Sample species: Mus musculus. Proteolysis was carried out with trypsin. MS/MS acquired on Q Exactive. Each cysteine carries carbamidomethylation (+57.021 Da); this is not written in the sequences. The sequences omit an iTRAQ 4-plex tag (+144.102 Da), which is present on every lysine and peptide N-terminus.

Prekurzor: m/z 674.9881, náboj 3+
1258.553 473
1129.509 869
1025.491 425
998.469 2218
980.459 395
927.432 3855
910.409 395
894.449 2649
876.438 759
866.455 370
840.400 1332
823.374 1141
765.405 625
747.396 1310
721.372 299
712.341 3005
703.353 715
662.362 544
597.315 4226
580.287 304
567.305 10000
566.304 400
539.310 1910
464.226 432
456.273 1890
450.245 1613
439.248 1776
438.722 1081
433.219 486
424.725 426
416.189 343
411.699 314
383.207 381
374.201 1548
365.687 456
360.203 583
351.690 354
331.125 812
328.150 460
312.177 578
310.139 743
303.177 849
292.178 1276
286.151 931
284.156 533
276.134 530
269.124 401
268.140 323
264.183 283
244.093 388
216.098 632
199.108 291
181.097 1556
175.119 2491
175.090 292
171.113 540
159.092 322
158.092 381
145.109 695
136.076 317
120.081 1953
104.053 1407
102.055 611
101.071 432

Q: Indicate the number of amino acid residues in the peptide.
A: Residue count: 15.

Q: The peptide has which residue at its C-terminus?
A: Arginine, R.

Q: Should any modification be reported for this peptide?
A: Modifications to report: none.

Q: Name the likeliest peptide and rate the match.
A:
1) FFQPTEMASQDFFQR - 99%

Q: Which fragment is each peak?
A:
immonium Q: 101.071
immonium E: 102.055
immonium M: 104.053
immonium F: 120.081
intact tag: 145.109
y(1)-NH3: 158.092
PT-CO internal: 171.113
y(1): 175.119
PT-H2O internal: 181.097
PT internal: 199.108
SQ internal: 216.098
QD internal: 244.093
a(1): 264.183
FQ internal: 276.134
y(2)-NH3: 286.151
b(1): 292.178
y(2): 303.177
PTE-H2O internal: 310.139
PTE internal: 328.150
SQD internal: 331.125
y(6)-H2O 2+: 411.699
y(3)-NH3: 433.219
b(2): 439.248
y(3): 450.245
a(3): 539.310
b(3): 567.305
y(4)-NH3: 580.287
y(4): 597.315
y(5): 712.341
b(5)-H2O: 747.396
b(5): 765.405
y(6)-NH3: 823.374
y(6): 840.400
a(6): 866.455
b(6)-H2O: 876.438
b(6): 894.449
y(7)-NH3: 910.409
y(7): 927.432
y(8)-H2O: 980.459
y(8): 998.469
b(7): 1025.491
y(9): 1129.509
y(10): 1258.553